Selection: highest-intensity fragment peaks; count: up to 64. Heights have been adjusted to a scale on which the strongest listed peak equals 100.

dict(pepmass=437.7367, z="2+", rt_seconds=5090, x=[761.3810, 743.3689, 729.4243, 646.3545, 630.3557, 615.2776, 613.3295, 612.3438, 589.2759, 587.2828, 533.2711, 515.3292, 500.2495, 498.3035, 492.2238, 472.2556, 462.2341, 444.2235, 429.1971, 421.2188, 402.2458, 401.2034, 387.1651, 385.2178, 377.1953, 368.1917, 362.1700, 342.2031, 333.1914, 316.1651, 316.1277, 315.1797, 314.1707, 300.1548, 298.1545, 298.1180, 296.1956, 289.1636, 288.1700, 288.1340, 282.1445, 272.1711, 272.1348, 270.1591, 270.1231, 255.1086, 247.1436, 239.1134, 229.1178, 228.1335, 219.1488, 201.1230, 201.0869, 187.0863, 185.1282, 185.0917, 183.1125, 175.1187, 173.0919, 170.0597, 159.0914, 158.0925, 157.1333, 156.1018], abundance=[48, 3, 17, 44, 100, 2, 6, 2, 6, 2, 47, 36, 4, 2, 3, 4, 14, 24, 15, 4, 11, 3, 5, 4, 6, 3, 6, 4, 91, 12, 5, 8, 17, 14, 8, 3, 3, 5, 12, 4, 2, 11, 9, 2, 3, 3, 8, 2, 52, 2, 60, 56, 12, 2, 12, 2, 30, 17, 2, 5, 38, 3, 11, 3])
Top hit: LDIAEWK - 0.99
PTMs: none
Elemental formula: C41H63N9O12
Theoretical neutral mass: 873.4596 Da
Precursor mass error: -0.9 ppm
Share of listed intensity explained: 57%
Bonds covered: 5 of 6
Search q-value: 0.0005
Species: Ruegeria pomeroyi
Marked peaks: {"157.1333": "internal IA-28", "159.0914": "Imm-W", "173.0919": "internal AE-28", "185.1282": "internal IA", "201.0869": "internal AE", "201.1230": "a2", "229.1178": "b2", "288.1340": "internal EW-28", "298.1180": "internal EW-18", "300.1548": "internal DIA", "314.1707": "internal IAE", "315.1797": "y2-18", "316.1277": "internal EW", "316.1651": "y2-17", "333.1914": "y2", "342.2031": "b3", "387.1651": "internal AEW", "429.1971": "internal DIAE", "444.2235": "y3-18", "462.2341": "y3", "500.2495": "internal IAEW", "533.2711": "y4", "646.3545": "y5", "743.3689": "y6-18", "761.3810": "y6"}

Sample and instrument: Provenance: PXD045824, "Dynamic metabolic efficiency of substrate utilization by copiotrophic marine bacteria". Organisms in this study: Alteromonas macleodii and Ruegeria pomeroyi DSS-3. Sample details: strain: DSS-3; material: cells; medium: acetate. Cleavage enzyme: trypsin. Measurements were performed with Orbitrap Fusion as the instrument.